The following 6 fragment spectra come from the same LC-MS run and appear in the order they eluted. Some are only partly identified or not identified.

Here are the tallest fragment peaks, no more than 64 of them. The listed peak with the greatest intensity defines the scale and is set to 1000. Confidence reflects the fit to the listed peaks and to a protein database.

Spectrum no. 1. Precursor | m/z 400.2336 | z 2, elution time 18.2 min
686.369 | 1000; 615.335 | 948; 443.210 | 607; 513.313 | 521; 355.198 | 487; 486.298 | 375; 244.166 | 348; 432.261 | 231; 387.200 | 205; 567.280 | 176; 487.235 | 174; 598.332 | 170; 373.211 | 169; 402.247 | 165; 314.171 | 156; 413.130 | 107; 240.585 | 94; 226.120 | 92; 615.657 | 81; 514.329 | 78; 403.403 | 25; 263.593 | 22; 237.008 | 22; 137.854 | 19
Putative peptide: LAEIEPK (high)
Mass error: +4.9 ppm; Share of listed intensity explained: 56%; Measured neutral mass: 798.453 Da
Fragment ions: y6 686.369 | y5 615.335 | y3-18 355.198 | y4 486.298 | y2 244.166 | y3 373.211 | b3 314.171

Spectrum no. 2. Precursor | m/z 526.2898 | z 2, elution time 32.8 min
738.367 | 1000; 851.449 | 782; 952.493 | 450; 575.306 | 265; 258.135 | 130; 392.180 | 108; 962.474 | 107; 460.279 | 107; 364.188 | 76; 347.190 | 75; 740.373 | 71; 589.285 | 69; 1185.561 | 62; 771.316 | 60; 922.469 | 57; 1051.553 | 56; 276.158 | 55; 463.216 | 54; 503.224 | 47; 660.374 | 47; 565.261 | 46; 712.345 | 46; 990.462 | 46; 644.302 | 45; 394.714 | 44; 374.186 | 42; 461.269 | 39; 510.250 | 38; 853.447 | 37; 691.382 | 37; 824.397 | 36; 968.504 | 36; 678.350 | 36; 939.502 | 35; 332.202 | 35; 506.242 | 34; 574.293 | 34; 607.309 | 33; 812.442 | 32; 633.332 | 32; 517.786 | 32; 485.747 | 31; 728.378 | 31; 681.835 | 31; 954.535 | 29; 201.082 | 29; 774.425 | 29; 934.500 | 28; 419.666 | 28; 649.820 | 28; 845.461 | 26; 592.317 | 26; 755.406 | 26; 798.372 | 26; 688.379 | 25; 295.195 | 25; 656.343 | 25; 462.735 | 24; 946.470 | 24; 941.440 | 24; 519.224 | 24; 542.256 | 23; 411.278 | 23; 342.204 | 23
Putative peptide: VTIYDIAEK (high)
Mass error: +5.1 ppm; Share of listed intensity explained: 58%; Measured neutral mass: 1050.565 Da
Fragment ions: y6 738.367 | y7 851.449 | y8 952.493 | y5 575.306 | internal IYD 392.180 | y4 460.279 | y3 347.190 | y2 276.158 | internal YDIA 463.216 | b5-18 574.293 | y8-18 934.500

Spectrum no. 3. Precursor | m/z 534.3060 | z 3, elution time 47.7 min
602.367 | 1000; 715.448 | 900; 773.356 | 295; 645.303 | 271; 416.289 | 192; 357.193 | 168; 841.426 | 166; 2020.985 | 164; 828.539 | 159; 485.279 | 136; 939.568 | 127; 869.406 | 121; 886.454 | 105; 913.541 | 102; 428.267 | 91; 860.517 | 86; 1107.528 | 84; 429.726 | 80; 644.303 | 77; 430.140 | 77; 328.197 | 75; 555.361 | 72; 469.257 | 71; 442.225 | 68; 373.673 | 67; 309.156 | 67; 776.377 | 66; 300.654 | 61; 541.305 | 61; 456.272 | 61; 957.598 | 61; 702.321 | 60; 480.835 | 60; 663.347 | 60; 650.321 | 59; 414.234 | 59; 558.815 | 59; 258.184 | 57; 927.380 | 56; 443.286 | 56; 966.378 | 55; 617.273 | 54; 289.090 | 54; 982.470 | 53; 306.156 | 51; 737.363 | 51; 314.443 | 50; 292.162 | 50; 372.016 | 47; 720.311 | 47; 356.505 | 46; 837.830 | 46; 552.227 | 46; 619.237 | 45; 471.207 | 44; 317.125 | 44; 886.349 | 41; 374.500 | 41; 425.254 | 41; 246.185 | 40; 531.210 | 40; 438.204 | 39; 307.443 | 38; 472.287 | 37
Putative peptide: AKEGVC(cam)QIIWGLVK (high)
Mass error: +9.7 ppm; Share of listed intensity explained: 54%; Measured neutral mass: 1599.896 Da
Fragment ions: y5 602.367 | y6 715.448 | b7 773.356 | b6 645.303 | y4 416.289 | internal IWG 357.193 | y7 828.539 | b5 485.279 | y8-17 939.568 | b8-17 869.406 | b8 886.454 | internal KEGV 414.234 | y9^2+ 558.815 | y2 246.185

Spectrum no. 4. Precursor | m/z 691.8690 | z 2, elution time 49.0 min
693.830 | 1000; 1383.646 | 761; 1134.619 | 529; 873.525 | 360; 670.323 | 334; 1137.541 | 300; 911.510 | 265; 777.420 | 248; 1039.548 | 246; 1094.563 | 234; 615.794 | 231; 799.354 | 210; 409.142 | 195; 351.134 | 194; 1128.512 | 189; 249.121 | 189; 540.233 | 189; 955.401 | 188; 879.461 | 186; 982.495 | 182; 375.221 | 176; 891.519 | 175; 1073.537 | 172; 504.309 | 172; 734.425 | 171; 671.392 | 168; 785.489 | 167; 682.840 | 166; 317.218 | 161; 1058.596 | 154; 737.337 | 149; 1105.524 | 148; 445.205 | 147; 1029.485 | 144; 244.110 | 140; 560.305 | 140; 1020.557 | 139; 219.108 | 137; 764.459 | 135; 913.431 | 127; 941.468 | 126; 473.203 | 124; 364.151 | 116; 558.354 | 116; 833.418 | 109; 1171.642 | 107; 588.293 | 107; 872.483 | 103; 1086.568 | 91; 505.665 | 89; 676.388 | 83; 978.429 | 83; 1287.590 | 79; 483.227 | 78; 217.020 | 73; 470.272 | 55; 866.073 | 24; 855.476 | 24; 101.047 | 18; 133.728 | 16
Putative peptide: TFDFSLNAGLGLK (fairly high)
Mass error: -0.5 ppm; Share of listed intensity explained: 13%; Measured neutral mass: 1381.723 Da
Fragment ions: y11 1134.619 | b2 249.121 | y8 785.489 | y3 317.218 | b11-18 1105.524 | b3 364.151 | y6 558.354

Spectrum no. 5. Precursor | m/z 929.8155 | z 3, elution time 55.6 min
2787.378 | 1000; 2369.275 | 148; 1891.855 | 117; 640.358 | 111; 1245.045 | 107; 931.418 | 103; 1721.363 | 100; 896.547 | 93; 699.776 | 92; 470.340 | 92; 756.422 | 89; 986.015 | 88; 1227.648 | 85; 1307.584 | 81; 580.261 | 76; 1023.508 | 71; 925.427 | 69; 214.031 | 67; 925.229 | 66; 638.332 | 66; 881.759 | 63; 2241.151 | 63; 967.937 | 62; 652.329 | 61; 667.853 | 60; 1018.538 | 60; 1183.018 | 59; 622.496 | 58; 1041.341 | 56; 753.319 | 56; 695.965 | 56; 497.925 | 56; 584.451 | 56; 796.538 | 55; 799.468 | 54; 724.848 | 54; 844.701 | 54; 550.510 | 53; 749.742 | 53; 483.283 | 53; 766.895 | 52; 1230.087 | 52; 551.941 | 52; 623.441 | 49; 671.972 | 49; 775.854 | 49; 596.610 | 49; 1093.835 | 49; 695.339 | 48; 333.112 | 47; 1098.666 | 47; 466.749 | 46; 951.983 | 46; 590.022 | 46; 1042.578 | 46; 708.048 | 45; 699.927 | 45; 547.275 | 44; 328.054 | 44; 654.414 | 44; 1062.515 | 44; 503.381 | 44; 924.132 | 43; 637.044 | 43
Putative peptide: FGTLEGVLDHYASGIEDSPTLDPILK (low)
Measured neutral mass: 2786.425 Da
Fragment ions: b18 1891.855 | y8 896.547 | y4 470.340 | y11 1227.648 | b12^2+ 652.329 | y9-18^2+ 483.283 | p-17^3+ 924.132

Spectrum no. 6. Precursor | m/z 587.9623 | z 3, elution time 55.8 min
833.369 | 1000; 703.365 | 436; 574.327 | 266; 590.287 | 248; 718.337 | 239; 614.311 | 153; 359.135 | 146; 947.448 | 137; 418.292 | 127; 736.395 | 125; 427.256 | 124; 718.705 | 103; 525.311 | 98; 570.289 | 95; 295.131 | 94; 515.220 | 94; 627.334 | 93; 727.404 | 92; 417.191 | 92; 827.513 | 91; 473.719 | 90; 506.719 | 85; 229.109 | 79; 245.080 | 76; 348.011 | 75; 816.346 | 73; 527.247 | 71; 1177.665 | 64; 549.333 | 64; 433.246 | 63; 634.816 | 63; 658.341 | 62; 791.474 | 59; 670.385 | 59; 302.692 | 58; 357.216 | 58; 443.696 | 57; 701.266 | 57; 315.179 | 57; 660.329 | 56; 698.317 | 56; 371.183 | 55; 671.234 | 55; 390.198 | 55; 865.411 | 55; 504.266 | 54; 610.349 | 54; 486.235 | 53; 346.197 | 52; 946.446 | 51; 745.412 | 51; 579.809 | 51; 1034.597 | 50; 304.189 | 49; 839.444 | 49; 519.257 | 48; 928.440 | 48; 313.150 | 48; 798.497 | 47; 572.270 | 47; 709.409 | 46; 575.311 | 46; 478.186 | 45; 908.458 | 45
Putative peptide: ALELFELIDENEAAGK (fairly high)
Mass error: -10.3 ppm; Share of listed intensity explained: 39%; Measured neutral mass: 1760.865 Da
Fragment ions: y8 833.369 | b6 703.365 | b5 574.327 | y7 718.337 | b4 427.256 | y8^2+ 417.191 | y9^2+ 473.719 | y8-17 816.346 | y9 946.446 | y9-18 928.440 | y6-17 572.270

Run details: The analysed material came from Flavobacterium johnsoniae. Proteolysis: trypsin. Measurements were performed with timsTOF Pro as the instrument.